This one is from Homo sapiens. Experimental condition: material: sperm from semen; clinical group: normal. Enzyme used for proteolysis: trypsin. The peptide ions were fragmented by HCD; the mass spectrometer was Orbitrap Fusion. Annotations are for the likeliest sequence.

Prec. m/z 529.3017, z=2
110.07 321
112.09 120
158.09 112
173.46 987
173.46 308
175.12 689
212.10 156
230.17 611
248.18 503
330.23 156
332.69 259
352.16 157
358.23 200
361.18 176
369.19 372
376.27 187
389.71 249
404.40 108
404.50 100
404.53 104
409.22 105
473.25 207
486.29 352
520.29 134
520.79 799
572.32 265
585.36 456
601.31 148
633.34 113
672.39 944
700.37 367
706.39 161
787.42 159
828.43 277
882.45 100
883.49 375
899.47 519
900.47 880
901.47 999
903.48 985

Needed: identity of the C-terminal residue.
Arginine, symbol R.

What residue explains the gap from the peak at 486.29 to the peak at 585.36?
Observed 99.07, residue mass 99.07, matched to valine (V).

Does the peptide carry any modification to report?
Yes. The peptide carries the following: a TMT 6/10/11-plex tag on the N-terminus.

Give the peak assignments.
ion	m/z
y1+ +R	175.12
y4+ +SPN	473.25
y5+ +V	572.32
y6+ +Q	700.37
b1+ +(+229.16)-Q	358.23
b2+ +Q	486.29
b3+ +V	585.36
b4+ +S	672.39
b6+ +PN	883.49
y1-NH3+	158.09
y3-NH3+	369.19
a1+	330.23
precursor-H2O++	520.29
precursor-NH3++	520.79
imm(R-NH3)	112.09
intact tag	230.17

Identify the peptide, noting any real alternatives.
(+229.16)-QQVSPNR
Chance of being right: 98%

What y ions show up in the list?
y1, y4, y5 and y6.

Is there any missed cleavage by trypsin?
There are none.

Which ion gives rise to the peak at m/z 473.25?
You are looking at y4+ at m/z 473.25, which corresponds to the last 4 residues (SPNR), charge 1+.

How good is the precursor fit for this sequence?
By calculation the m/z is 529.3012, which means an error of +0.9 ppm.